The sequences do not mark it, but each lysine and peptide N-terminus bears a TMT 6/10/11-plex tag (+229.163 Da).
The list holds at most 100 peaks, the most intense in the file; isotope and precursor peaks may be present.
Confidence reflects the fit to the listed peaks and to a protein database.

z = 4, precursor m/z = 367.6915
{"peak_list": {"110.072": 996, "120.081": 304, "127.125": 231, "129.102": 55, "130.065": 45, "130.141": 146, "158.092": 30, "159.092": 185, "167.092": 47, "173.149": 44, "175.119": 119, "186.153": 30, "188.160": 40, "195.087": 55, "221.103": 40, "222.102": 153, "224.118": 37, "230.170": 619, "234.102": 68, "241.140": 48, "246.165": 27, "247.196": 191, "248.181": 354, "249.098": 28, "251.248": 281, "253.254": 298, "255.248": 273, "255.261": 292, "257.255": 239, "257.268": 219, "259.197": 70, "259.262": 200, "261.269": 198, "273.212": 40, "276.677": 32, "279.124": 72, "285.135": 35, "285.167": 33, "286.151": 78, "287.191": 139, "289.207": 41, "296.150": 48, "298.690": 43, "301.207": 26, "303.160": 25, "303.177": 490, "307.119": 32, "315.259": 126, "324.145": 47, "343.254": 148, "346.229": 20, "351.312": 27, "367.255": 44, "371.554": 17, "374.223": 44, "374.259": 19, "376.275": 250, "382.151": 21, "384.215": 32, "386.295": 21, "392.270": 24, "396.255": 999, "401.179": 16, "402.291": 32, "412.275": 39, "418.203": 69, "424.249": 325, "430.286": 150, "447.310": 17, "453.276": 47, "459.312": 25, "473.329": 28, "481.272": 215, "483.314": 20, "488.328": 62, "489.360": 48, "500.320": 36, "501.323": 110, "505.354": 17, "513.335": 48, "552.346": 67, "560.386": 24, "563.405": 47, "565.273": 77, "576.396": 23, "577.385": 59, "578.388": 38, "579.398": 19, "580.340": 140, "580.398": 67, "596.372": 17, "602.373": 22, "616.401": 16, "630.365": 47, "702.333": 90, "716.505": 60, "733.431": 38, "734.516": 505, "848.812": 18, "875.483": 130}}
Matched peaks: 175.119 y1 +R | 303.177 y2 +Q | 418.203 y3 +D | 565.273 y4 +F | 702.333 y5 +H | 287.191 b1 +G | 424.249 b2 +H | 481.272 b3 +G | 241.140 b3(2+) | 580.340 b4 +V | 158.092 y1-NH3 | 285.167 y2-H2O | 286.151 y2-NH3 | 401.179 y3-NH3 | 259.197 a1 | 396.255 a2 | 453.276 a3 | 552.346 a4 | 110.072 Imm-H | 120.081 Imm-F | 159.092 Imm-W | 230.170 tag ion | 127.125 reporter ion | 130.141 reporter ion
Best candidate: GHGVWHFDQR
Match probability: 99%
Other possibilities: none in contention
Modifications: only the fixed ones; Theoretical neutral mass: 1466.7370 Da; Mass error: -0.1 ppm; Bond coverage: 9 of 9; Source protein: Ferritin-1, chloroplastic (P19975); Position in protein: 236-245; Neutral mass: 1466.737 Da

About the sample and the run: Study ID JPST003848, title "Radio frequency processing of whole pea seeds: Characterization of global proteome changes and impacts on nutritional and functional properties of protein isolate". Organism of origin: Lathyrus oleraceus subsp. oleraceus. The enzyme used for digestion was trypsin. Acquisition was done on Q Exactive.